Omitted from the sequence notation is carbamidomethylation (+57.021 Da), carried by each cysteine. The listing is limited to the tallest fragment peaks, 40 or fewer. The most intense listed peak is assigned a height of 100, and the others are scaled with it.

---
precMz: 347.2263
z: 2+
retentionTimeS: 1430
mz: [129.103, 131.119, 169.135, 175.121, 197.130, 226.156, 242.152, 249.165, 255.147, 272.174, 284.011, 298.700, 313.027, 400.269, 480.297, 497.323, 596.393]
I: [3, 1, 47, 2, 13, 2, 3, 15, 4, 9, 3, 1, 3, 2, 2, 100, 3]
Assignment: PVPKPR, probability 0.99
PTMs: none; Precursor error: +6.8 ppm; Explained intensity: 94%; Order not fixed by the main ion series: none
Identified fragments:
* 497.32 = y(4)
* 169.14 = a(2)
* 249.17 = y(4)++
* 197.13 = b(2)
* 272.17 = y(2)
* 255.15 = y(2)-NH3
* 596.39 = y(5)
* 400.27 = y(3)
* 226.16 = int. PK
* 480.30 = y(4)-NH3
* 175.12 = y(1)
* 298.70 = y(5)++

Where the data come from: The biological source of the sample is Homo sapiens. Protein cleavage by trypsin. The fragmentation method was HCD.